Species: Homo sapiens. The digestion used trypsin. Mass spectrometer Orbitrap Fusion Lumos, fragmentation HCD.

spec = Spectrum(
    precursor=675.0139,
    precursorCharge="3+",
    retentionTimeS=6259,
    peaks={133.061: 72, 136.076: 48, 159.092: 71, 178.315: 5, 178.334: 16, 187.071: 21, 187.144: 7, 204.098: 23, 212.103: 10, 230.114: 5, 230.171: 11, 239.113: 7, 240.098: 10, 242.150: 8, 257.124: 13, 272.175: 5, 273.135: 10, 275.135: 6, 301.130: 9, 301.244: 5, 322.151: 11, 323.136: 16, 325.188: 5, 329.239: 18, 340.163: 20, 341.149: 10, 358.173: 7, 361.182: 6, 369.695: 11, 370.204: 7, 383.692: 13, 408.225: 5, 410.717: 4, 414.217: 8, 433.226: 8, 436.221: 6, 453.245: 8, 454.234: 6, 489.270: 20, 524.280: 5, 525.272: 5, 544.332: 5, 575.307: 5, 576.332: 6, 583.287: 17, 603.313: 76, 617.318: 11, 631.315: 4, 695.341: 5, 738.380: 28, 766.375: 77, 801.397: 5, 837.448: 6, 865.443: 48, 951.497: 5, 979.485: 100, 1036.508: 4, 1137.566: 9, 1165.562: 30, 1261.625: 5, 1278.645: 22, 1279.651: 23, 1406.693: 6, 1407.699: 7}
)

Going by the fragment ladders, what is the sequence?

Precursor m/z = 675.0139, charge = 3+, neutral mass = 2022.020 Da.

y series, read from the C-terminus, starting from water plus a proton (19.018):
y1 133.061: +114.043 = N
y2 204.098: +71.037 = A
y3 275.135: +71.037 = A
y(n) 617.318: +342.183 = possibly R + W
Mass difference, last y ion to MH+: 1405.71 = a gap that this step does not resolve

Here is the b series, read from the N-terminus and starting from a proton (1.007):
b1 329.239: +328.232 = V with the terminal +229.16
b2 489.270: +160.031 = C(+57.02)
b3 603.313: +114.043 = N
b4 766.375: +163.062 = Y
b5 865.443: +99.068 = V
b6 979.485: +114.042 = N
b7 1165.562: +186.077 = W
b8 1278.645: +113.083 = L/I
b9 1406.693: +128.048 = Q

Result: (+229.16)-VC(+57.02)NYVNWLQ[342.183]AAN, incomplete where a mass is shown. Each L may be isoleucine.

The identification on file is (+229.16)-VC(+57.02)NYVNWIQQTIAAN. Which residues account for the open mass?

Gap 342.183 -> QTI (342.190)
Its calculated mass is 2022.020 Da, and the precursor gives 2022.020.

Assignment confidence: 0.99
Peaks accounted for:
979.485,b6
766.375,b4
603.313,b3
133.061,y1
159.092,immonium W
136.076,immonium Y
865.443,b5
1165.562,b7
738.380,a4
1279.651,b8 isotope
204.098,y2
1278.645,b8
187.071,y2-NH3
340.163,int QQT-H2O
489.270,b2
329.239,b1
257.124,y3-H2O
230.171,cleaved tag
617.318,y6
212.103,int QT-H2O
273.135,int NW-CO
301.130,int NW
1137.566,a7
242.150,int IQ
1407.699,b9 isotope
358.173,int QQT
837.448,a5
1406.693,b9
275.135,y3
230.114,int QT
951.497,a6
1261.625,b8-NH3
301.244,a1